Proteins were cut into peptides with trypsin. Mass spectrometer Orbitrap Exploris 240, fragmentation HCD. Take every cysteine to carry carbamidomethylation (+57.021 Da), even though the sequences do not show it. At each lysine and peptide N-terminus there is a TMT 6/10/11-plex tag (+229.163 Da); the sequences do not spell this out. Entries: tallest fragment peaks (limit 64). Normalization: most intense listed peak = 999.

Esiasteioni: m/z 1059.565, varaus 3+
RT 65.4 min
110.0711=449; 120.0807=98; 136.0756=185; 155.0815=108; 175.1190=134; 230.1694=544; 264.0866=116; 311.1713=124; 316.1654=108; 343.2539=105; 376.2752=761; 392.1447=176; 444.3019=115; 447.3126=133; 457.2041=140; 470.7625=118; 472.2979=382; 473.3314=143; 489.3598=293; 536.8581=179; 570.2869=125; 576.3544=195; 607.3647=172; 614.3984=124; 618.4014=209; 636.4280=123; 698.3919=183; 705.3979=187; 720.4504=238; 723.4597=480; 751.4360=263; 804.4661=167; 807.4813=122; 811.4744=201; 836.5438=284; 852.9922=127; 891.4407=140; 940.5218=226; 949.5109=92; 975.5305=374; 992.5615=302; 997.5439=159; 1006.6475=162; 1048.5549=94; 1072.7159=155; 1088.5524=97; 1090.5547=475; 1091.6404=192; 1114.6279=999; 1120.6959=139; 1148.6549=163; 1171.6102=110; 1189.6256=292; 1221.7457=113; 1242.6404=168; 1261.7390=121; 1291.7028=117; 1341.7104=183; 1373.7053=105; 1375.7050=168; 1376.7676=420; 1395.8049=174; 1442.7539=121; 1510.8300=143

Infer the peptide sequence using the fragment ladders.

The neutral mass is 3175.673 Da for the 3+ precursor at m/z 1059.565.

We read the y series from the C-terminus, starting from water plus a proton (19.018):
y1 376.2752: +357.2574 = K(+229.16)
y2 489.3598: +113.0846 = L/I
y3 636.4280: +147.0682 = F
y4 723.4597: +87.0317 = S
y5 836.5438: +113.0841 = L/I
y7 1006.6475: +170.1037 = maybe A + V, or G + L/I; order not shown
y8 1120.6959: +114.0484 = N
y9 1221.7457: +101.0498 = T
y11 1395.8049: +174.0592 = tentatively S + S
y12 1510.8300: +115.0251 = D
Interval from the last y ion to the full peptide (MH+): 1665.85 = residues not identified by this step

Reading the b ions from the N-terminus, with a proton (1.007) as the start:
b1 343.2539: +342.2466 = L/I with the terminal +229.16
b2 472.2979: +129.0440 = E
b4 698.3919: +226.0940 = maybe E + P; order not shown
b5 811.4744: +113.0825 = L/I
b6 940.5218: +129.0474 = E
b7 997.5439: +57.0221 = G
b9 1171.6102: +174.0663 = tentatively S + S
b10 1242.6404: +71.0302 = A
b11 1341.7104: +99.0700 = V
b12 1442.7539: +101.0435 = T

b 1442.7539 plus y 1510.8300 differs from the neutral mass plus two protons by 224.10 = maybe H + S; order not shown

Reading, N- to C-terminus: LE{226.0940}LEG{174.0663}AVT{224.10}D{174.0592}TN{170.1037}LSFLK (unresolved stretches are given as masses). Any L could be I.

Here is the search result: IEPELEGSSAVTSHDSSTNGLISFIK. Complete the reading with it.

PE weighs 226.095, for the gap of 226.0940.
SS weighs 174.064, for the gap of 174.0663.
SH weighs 224.091, for the gap of 224.10.
SS weighs 174.064, for the gap of 174.0592.
GL weighs 170.106, for the gap of 170.1037.
The whole peptide comes to 3175.665 Da, against 3175.673 measured.

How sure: 0.99
Fragment ions:
imm. H	110.07
imm. F	120.08
intact tag	230.17
b1	343.25
y1	376.28
a2	444.30
b2	472.30
y2	489.36
y3	636.43
b4	698.39
y4	723.46
b5	811.47
y5	836.54
b15²⁺	891.44
b6	940.52
b7	997.54
y7	1006.65
y8	1120.70
b9	1171.61
y9	1221.75
b10	1242.64
b11	1341.71
y11	1395.80
b12	1442.75
y12	1510.83